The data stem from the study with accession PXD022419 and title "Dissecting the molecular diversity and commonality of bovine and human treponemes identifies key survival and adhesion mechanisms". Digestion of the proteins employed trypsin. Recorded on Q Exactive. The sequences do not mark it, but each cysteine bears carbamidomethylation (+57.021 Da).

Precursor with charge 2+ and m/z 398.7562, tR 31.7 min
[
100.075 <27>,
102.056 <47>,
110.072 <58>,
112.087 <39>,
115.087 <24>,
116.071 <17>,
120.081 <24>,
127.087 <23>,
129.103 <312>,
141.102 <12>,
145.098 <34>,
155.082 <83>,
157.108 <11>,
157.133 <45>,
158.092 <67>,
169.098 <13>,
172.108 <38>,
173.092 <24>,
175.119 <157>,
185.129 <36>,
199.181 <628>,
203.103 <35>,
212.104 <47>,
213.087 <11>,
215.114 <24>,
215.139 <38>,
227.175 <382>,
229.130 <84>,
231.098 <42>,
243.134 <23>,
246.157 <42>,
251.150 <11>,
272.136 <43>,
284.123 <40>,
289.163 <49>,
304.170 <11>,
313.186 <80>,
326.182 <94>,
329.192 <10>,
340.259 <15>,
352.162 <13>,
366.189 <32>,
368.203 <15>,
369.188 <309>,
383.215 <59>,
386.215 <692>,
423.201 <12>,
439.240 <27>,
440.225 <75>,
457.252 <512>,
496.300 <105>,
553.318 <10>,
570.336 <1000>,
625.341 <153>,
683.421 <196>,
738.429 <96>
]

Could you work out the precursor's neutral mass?
Neutral mass = 2 × (m/z − 1.00728) = 795.498 Da.

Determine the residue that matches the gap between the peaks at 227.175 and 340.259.
Subtraction gives 113.084, which matches the residue mass of leucine or isoleucine (L/I) (113.084).

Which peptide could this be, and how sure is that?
{"ILIAPGGR": "99%"}

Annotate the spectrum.
y1+ 175.119
y3+ 289.163
y4+ 386.215
y5+ 457.252
y5++ 229.130
y6+ 570.336
y7+ 683.421
b2+ 227.175
b3+ 340.259
y1-H2O+ 157.108
y1-NH3+ 158.092
y2-NH3+ 215.114
y3-NH3+ 272.136
y4-H2O+ 368.203
y4-NH3+ 369.188
y5-NH3+ 440.225
a2+ 199.181
internal PG-CO 127.087
internal AP-CO 141.102
internal PG 155.082
internal IA-CO 157.133
internal AP 169.098
internal IA 185.129
internal PGG 212.104
imm(R-NH3) 112.087

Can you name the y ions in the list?
y1, y3, y4, y5, y6 and y7.